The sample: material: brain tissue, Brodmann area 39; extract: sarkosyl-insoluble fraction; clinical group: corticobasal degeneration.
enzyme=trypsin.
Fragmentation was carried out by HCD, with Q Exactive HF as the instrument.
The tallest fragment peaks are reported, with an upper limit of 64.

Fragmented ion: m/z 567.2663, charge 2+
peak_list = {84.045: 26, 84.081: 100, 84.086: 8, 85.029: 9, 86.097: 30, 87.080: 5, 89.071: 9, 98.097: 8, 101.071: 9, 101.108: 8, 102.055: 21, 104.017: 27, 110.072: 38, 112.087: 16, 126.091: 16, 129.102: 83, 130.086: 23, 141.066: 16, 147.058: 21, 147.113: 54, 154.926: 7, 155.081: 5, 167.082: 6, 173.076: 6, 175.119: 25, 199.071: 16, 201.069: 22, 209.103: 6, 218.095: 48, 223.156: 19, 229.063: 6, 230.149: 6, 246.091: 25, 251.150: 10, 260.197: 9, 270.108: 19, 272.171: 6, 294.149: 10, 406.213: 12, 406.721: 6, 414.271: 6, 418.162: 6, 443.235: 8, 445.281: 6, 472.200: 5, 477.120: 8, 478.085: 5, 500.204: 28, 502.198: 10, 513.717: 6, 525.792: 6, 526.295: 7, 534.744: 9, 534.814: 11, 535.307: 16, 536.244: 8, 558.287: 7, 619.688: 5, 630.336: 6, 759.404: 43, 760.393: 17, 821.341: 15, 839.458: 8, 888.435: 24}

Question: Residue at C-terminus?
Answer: That is lysine (K).

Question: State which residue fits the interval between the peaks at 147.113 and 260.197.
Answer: Gap 113.084: leucine or isoleucine (L/I), residue mass 113.084.

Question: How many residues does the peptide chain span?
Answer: Residues: 10.

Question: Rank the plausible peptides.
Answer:
#1 AC(pam)EGQENAIK (firm, 99%)

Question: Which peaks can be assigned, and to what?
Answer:
84.045  imm(E-H2O)
84.081  imm(K-NH3)
86.097  imm(L/I)
101.071  imm(Q)
101.108  imm(K)
102.055  imm(E)
129.102  y1-H2O
130.086  y1-NH3
147.113  y1
218.095  a2
246.091  b2
260.197  y2
445.281  y4
759.404  y7
888.435  y8

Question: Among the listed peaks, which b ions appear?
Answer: b2.

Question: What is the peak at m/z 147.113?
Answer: It is y1 at m/z 147.113: the last residue (K), charge 1+.

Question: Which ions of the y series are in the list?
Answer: y1, y2, y4, y7 and y8.